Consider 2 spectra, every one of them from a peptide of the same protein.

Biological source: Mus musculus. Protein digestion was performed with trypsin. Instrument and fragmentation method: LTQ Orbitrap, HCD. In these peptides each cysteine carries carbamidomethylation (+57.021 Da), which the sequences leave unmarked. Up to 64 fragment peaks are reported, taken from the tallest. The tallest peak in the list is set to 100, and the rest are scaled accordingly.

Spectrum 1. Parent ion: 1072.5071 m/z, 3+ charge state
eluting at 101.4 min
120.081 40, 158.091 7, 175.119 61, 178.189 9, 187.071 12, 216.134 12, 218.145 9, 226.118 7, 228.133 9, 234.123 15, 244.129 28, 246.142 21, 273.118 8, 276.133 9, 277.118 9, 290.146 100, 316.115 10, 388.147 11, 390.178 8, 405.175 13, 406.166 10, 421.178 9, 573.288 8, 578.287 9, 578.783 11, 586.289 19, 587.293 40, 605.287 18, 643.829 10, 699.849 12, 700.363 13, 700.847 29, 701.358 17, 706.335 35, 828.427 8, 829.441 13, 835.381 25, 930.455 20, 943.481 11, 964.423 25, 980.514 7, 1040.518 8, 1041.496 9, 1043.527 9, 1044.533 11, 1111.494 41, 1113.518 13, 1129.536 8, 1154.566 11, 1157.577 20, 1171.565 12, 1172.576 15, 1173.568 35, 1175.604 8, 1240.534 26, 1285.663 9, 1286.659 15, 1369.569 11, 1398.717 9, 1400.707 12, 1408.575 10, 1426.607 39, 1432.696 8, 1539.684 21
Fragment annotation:
175.119	y1
290.146	y2
405.175	y3
605.287	y5
706.335	y6
835.381	y7
964.423	y8
1111.494	y9
1240.534	y10
1369.569	y11
1426.607	y12
1539.684	y13
701.358	b11^2
158.091	y1-17
273.118	y2-17
388.147	y3-17
1408.575	y12-18
1157.577	b9-17
187.071	int. GE
228.133	int. IN
276.133	int. FQ
277.118	int. EF
316.115	int. GEE
390.178	int. NFQ
120.081	immonium F
Putative peptide: [Dimethyl:2H(4)]-TQCTFK[Dimethyl:2H(4)]NTEINFQLGEEFEETSIDDR
Chance of being right: 90%

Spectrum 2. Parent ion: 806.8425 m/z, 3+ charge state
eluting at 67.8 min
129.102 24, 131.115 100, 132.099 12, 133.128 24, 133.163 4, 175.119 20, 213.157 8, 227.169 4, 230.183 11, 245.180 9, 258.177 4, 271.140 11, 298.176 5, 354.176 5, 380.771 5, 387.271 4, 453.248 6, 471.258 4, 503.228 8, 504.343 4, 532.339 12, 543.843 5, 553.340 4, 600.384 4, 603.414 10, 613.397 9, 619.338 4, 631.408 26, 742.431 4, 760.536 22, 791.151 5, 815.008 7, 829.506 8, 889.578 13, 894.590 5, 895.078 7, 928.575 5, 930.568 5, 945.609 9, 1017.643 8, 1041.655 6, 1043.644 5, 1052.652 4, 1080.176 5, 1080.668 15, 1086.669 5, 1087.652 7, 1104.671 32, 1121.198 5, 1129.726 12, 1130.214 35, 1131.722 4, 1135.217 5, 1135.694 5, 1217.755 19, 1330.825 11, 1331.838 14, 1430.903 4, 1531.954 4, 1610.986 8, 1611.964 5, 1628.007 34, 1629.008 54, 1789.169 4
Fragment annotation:
175.119	y1
387.271	y3
760.536	y7
380.771	y7^2
889.578	y8
1017.643	y9
1104.671	y10
1217.755	y11
1628.007	y15
894.590	y16^2
1080.176	y20^2
1086.669	y10-18
1087.652	y10-17
1610.986	y15-17
1121.198	y21-17^2
133.128	a1
271.140	int. VGN
298.176	int. PTV
1629.008	y15 iso1
Putative peptide: [Dimethyl:2H(4)]-QVGNVTK[Dimethyl:2H(4)]PTVIISQEGGK[Dimethyl:2H(4)]VVIR
Chance of being right: 90%

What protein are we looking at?
Fatty acid-binding protein, brain (Fabp7, P51880).

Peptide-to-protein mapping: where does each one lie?
QVGNVTKPTVIISQEGGKVVIR (32-53), TQCTFKNTEINFQLGEEFEETSIDDR (54-79).

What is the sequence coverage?
In residues: 48 of 132, or 36%.